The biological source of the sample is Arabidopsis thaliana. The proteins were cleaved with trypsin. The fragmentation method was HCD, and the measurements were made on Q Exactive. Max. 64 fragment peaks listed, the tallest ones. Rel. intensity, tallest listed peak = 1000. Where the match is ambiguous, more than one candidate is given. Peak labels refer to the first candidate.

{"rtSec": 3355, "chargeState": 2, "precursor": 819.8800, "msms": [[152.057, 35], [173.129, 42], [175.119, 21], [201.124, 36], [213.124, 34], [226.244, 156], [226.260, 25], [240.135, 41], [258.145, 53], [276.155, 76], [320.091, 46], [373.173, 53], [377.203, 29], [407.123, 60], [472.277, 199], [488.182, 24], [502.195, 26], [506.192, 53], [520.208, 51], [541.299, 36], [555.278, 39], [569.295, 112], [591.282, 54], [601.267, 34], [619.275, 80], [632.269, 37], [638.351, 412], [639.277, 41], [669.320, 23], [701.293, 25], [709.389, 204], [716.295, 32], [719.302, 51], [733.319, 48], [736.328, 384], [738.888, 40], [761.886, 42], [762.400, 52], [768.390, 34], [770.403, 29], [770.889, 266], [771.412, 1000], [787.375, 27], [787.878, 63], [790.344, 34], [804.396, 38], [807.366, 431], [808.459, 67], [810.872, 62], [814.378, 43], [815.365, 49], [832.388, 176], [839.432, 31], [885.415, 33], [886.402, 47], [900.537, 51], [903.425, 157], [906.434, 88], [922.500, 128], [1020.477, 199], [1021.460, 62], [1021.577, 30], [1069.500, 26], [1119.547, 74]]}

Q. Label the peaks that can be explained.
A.
| m/z | ion |
|---|---|
| 276.155 | y2 +EK |
| 472.277 | y4 +PV |
| 639.277 | y5 +S[+79.9663] |
| 736.328 | y6 +P |
| 807.366 | y7 +A |
| 906.434 | y8 +V |
| 1020.477 | y9 +N |
| 1119.547 | y10 +V |
| 201.124 | b2 +LS |
| 258.145 | b3 +G |
| 373.173 | b4 +D |
| 520.208 | b5 +M[+15.9949] |
| 619.275 | b6 +V |
| 733.319 | b7 +N |
| 832.388 | b8 +V |
| 903.425 | b9 +A |
| 541.299 | y5-H3PO4 |
| 638.351 | y6-H3PO4 |
| 719.302 | y6-NH3 |
| 709.389 | y7-H3PO4 |
| 790.344 | y7-NH3 |
| 808.459 | y8-H3PO4 |
| 922.500 | y9-H3PO4 |
| 1021.577 | y10-H3PO4 |
| 240.135 | b3-H2O |
| 502.195 | b5-H2O |
| 555.278 | b6-CH4SO |
| 601.267 | b6-H2O |
| 669.320 | b7-CH4SO |
| 716.295 | b7-NH3 |
| 768.390 | b8-CH4SO |
| 814.378 | b8-H2O |
| 815.365 | b8-NH3 |
| 839.432 | b9-CH4SO |
| 885.415 | b9-H2O |
| 886.402 | b9-NH3 |
| 1069.500 | b11-H3PO4 |
| 173.129 | a2 |
| 591.282 | a6 |
| 804.396 | a8 |
| 770.889 | precursor-H3PO4^2 |
| 787.878 | precursor-CH4SO^2 |
| 810.872 | precursor-H2O^2 |
| 320.091 | internal-GDM[+15.9949] |
| 407.123 | internal-SGDM[+15.9949] |

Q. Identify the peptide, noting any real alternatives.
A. LSGDM[+15.9949]VNVAPS[+79.9663]PVEK
Match confidence: very strong, 99%